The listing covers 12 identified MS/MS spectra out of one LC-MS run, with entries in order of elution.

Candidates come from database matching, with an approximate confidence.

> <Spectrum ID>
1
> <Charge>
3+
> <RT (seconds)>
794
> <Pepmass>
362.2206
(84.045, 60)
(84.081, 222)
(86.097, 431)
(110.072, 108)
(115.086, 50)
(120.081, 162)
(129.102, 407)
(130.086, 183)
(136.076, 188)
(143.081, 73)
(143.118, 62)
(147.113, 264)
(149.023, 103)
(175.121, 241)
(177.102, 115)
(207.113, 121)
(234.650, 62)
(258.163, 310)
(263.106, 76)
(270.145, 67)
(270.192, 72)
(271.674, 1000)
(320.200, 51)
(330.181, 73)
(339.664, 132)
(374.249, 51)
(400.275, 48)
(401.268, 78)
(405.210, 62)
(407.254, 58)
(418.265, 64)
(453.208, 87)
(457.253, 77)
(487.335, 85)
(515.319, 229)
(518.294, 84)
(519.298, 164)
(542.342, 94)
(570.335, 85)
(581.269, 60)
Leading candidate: RKDGIPATVK
Estimated confidence: 0.90
Fragment annotation:
84.08 → imm. K-NH3
86.10 → imm. L/I
129.10 → y1-H2O
130.09 → y1-NH3
147.11 → y1
258.16 → y5^2+
270.15 → internal PAT
418.27 → y4
457.25 → b4
515.32 → y5
542.34 → a5
570.34 → b5

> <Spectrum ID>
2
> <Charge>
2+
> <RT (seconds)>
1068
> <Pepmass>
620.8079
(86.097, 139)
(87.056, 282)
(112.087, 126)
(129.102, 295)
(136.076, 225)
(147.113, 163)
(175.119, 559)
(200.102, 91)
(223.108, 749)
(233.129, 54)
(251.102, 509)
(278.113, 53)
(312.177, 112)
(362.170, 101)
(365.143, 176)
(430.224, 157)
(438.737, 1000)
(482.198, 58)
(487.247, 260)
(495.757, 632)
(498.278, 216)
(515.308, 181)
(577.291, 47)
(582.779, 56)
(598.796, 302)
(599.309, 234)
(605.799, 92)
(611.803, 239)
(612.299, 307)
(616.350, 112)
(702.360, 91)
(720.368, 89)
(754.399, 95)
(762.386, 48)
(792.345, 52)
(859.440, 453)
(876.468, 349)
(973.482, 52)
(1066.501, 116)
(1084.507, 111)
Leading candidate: SYNPYTPSRR
Estimated confidence: 0.99
Fragment annotation:
87.06 → imm. N
112.09 → imm. R-NH3
136.08 → imm. Y
175.12 → y1
223.11 → a2
251.10 → b2
278.11 → internal YN
362.17 → internal PYT
365.14 → b3
430.22 → y7-NH3^2+
438.74 → y7^2+
487.25 → y8-NH3^2+
495.76 → y8^2+
498.28 → y4-NH3
515.31 → y4
577.29 → y9^2+
611.80 → precursor-H2O^2+
612.30 → precursor-NH3^2+
616.35 → y5
702.36 → internal PYTPSR
762.39 → y6-NH3
859.44 → y7-NH3
876.47 → y7
973.48 → y8-NH3
1066.50 → b9

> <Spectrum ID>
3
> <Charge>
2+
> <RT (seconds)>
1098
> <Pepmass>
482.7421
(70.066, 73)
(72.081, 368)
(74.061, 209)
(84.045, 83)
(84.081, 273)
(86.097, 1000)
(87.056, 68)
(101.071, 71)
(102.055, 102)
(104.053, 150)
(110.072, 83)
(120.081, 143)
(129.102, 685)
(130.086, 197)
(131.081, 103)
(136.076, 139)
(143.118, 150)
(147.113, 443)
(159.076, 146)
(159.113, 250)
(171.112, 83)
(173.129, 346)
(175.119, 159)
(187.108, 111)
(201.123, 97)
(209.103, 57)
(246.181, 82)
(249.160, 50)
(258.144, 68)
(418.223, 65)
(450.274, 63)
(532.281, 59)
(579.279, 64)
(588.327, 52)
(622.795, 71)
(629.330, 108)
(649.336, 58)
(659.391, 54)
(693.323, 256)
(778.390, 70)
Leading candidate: TGINM(ox)DAVK
Estimated confidence: 0.99
Fragment annotation:
72.08 → imm. V
74.06 → a1
84.08 → imm. K-NH3
86.10 → imm. L/I
87.06 → imm. N
104.05 → imm. M
129.10 → y1-H2O
130.09 → y1-NH3
131.08 → a2
143.12 → internal GI-CO
147.11 → y1
159.08 → b2
171.11 → internal GI
246.18 → y2
579.28 → y5
693.32 → y6

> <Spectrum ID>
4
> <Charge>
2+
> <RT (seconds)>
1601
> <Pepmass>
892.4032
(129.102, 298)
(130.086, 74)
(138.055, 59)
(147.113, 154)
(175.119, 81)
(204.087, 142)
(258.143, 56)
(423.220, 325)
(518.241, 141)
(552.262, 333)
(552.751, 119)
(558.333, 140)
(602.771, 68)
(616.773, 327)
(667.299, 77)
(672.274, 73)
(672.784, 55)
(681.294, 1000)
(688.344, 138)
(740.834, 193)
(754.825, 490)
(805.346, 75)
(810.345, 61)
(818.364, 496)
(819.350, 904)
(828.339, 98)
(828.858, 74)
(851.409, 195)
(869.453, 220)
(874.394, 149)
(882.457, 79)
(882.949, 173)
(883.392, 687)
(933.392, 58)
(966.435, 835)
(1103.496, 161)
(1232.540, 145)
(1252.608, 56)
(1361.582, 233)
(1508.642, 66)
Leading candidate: RMTEGIYDHEEFEK
Estimated confidence: 0.99
Fragment annotation:
129.10 → y1-H2O
130.09 → y1-NH3
147.11 → y1
258.14 → y2-H2O
423.22 → y3
518.24 → b4
552.26 → y4
616.77 → b10^2+
672.78 → b11-NH3^2+
681.29 → b11^2+
688.34 → b6
754.83 → b12^2+
805.35 → y13-H2O^2+
810.35 → b13-H2O^2+
818.36 → y6
819.35 → b13^2+
851.41 → b7
883.39 → precursor-H2O^2+
933.39 → y7
966.44 → b8
1103.50 → b9
1232.54 → b10
1361.58 → b11
1508.64 → b12

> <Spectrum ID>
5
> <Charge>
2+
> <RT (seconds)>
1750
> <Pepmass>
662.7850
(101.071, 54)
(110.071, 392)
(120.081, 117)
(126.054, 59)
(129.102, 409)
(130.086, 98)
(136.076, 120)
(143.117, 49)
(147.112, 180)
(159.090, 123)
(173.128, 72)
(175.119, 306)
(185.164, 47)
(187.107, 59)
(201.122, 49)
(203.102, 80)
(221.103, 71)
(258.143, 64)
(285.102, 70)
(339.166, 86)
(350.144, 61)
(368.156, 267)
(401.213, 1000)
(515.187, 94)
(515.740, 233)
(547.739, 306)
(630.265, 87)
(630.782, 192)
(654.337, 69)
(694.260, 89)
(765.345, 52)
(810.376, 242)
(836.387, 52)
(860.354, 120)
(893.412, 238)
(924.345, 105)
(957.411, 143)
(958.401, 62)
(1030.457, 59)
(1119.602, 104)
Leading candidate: TEHM(ox)FFDPER
Estimated confidence: 0.99
Fragment annotation:
110.07 → imm. H
120.08 → imm. F
175.12 → y1
203.10 → a2
285.10 → internal HM(ox)
350.14 → b3-H2O
368.16 → b3
401.21 → y3
515.19 → b4
515.74 → y8-CH4SO^2+
547.74 → y8^2+
630.78 → precursor-CH4SO^2+
810.38 → y6
860.35 → b7-CH4SO
893.41 → y7-CH4SO
924.35 → b7
957.41 → y7

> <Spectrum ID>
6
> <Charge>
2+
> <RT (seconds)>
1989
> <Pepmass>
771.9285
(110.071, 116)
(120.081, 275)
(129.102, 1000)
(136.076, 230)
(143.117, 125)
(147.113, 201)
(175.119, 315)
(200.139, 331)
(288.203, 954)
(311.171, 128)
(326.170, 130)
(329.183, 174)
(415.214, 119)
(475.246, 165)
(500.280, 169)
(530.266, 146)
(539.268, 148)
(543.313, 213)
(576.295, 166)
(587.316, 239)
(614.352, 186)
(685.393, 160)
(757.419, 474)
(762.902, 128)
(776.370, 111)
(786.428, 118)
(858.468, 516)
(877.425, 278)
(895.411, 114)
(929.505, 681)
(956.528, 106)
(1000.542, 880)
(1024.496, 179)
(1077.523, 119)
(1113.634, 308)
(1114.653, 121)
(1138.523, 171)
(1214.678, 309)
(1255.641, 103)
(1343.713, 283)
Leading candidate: AKETLAATGISPDIR
Estimated confidence: 0.99
Fragment annotation:
175.12 → y1
200.14 → b2
288.20 → y2
311.17 → b3-H2O
326.17 → internal PDI
329.18 → b3
500.28 → y4
543.31 → b5
587.32 → y5
614.35 → b6
685.39 → b7
757.42 → y7
786.43 → b8
858.47 → y8
929.51 → y9
956.53 → b10
1000.54 → y10
1113.63 → y11
1214.68 → y12
1255.64 → b13
1343.71 → y13

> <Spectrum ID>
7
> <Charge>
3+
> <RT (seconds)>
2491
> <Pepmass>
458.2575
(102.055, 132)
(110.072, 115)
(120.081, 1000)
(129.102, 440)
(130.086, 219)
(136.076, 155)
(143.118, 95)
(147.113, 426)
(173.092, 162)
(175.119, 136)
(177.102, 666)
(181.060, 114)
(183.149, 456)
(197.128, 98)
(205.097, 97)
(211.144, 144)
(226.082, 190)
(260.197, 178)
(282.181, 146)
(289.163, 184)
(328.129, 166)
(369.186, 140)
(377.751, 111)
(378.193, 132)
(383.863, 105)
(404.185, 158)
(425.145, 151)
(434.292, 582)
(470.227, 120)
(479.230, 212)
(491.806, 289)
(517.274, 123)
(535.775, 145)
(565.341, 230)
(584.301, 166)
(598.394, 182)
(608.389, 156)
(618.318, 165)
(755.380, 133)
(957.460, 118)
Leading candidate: ENFDLRPAGIIK
Estimated confidence: 0.99
Fragment annotation:
102.06 → a1
120.08 → imm. F
129.10 → y1-H2O
130.09 → y1-NH3
147.11 → y1
226.08 → b2-H2O
260.20 → y2
377.75 → y7^2+
434.29 → y8^2+
491.81 → y9^2+
565.34 → y10^2+
598.39 → y6
Likely interfering peptide: GFPIAMHTLDGGR (3+, m/z 457.90): y1 175.12, b2 205.10, y3 289.16, y5 517.27, y6 618.32, y7 755.38, y9 957.46

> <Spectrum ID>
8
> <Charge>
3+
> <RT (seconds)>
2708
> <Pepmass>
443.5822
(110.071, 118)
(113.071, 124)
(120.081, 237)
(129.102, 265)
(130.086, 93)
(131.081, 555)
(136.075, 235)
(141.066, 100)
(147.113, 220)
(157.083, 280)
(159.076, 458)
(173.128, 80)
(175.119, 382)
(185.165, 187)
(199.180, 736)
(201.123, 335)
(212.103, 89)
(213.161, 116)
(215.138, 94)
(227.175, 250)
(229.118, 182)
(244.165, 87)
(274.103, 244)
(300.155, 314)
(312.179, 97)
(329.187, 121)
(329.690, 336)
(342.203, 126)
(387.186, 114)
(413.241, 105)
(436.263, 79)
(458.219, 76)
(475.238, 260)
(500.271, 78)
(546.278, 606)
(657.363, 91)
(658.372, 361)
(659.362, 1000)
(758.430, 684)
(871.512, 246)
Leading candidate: ASADLLVLAYHR
Estimated confidence: 0.99
Fragment annotation:
110.07 → imm. H
131.08 → a2
136.08 → imm. Y
141.07 → b2-H2O
159.08 → b2
175.12 → y1
185.17 → internal LV-CO
199.18 → internal LL-CO
201.12 → internal DL-CO
212.10 → b3-H2O
213.16 → internal LV
227.18 → internal LL
229.12 → internal DL
274.10 → internal SAD
300.16 → internal ADL
312.18 → y2
342.20 → internal DLL
387.19 → internal SADL
413.24 → internal ADLL
436.26 → y7^2+
458.22 → b5
475.24 → y3
546.28 → y4
659.36 → y5
758.43 → y6
871.51 → y7

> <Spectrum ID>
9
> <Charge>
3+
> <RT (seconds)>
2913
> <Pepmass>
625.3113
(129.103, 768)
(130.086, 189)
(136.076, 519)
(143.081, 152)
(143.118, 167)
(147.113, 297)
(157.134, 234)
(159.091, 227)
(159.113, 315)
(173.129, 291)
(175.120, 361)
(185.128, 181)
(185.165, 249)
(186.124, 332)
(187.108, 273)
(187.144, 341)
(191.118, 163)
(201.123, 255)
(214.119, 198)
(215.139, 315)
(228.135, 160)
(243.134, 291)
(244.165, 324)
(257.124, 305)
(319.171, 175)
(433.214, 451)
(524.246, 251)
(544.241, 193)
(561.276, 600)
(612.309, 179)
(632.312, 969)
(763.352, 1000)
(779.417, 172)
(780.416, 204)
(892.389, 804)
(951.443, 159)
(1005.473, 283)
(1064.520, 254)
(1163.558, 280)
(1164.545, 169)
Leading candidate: AANAGGVAVSALEMAQNSGR
Estimated confidence: 0.99
Fragment annotation:
143.08 → b2
157.13 → internal AL-CO
159.11 → internal VS-CO
175.12 → y1
185.13 → internal AL
187.11 → internal VS
214.12 → internal GGV
215.14 → internal LE-CO
228.14 → internal GVA
243.13 → internal LE
257.12 → b3
319.17 → y3
433.21 → y4
524.25 → b7-NH3
544.24 → y5-NH3
561.28 → y5
612.31 → b8
632.31 → y6
763.35 → y7
892.39 → y8
1005.47 → y9
1163.56 → y11

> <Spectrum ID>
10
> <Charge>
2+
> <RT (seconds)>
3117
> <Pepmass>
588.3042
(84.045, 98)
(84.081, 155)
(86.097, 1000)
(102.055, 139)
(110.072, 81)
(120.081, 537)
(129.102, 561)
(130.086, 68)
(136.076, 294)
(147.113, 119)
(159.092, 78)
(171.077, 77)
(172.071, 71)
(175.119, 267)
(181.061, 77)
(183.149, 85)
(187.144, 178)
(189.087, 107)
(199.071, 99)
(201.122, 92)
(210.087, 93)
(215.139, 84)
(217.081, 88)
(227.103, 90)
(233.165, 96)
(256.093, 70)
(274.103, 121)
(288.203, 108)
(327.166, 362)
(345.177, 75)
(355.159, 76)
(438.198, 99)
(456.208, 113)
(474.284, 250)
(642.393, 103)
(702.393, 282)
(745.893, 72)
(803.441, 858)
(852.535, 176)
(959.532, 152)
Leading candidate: ESGVTLDWIR
Estimated confidence: 0.99
Fragment annotation:
84.05 → imm. E-H2O
86.10 → imm. L/I
102.06 → a1
159.09 → imm. W
175.12 → y1
187.14 → internal TL-CO
189.09 → a2
199.07 → b2-H2O
201.12 → internal VT
215.14 → internal TL
217.08 → b2
256.09 → b3-H2O
274.10 → b3
288.20 → y2
345.18 → internal SGVT
355.16 → b4-H2O
456.21 → b5-H2O
474.28 → y3
702.39 → y5
803.44 → y6
959.53 → y8

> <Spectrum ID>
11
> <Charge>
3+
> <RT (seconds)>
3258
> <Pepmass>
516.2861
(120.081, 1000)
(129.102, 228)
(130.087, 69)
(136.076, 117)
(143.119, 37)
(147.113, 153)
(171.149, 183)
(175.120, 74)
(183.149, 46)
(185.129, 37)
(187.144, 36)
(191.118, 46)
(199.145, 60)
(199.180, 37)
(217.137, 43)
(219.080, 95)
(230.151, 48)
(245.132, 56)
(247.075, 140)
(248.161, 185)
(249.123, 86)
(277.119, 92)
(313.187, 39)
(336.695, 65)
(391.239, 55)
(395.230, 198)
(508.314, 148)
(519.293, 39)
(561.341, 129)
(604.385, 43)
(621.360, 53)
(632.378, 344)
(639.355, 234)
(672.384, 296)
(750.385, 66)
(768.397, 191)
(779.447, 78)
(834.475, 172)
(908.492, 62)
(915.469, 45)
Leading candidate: KYVIGAFEMLFTK
Estimated confidence: 0.90
Fragment annotation:
120.08 → imm. F
129.10 → y1-H2O
130.09 → y1-NH3
136.08 → imm. Y
147.11 → y1
217.14 → internal ML-CO
230.15 → y2-H2O
245.13 → internal ML
248.16 → y2
249.12 → internal FT
277.12 → internal FE
391.24 → b3
395.23 → y3
508.31 → y4
561.34 → b5
604.39 → a6
632.38 → b6
639.36 → y5
750.39 → y6-H2O
768.40 → y6
779.45 → b7
908.49 → b8
915.47 → y7

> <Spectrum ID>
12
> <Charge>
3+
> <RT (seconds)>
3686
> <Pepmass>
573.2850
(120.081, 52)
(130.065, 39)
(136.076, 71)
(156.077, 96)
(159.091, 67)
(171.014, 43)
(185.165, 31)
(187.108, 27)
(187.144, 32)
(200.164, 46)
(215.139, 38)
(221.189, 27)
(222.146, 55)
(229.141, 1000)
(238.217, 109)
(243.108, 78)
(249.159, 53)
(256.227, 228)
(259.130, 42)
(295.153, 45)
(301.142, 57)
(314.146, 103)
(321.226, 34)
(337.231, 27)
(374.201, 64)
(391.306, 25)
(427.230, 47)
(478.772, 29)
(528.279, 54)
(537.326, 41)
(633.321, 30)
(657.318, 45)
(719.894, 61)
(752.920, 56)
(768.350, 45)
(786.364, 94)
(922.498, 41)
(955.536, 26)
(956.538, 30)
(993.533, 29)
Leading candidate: VSAFIDWIEETIASH
Estimated confidence: 0.99
Fragment annotation:
120.08 → imm. F
156.08 → y1
159.09 → imm. W
187.11 → b2
243.11 → y2
314.15 → y3
427.23 → y4
528.28 → y5
633.32 → b6
657.32 → y6
768.35 → y7-H2O
786.36 → y7

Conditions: The digesting enzyme was trypsin.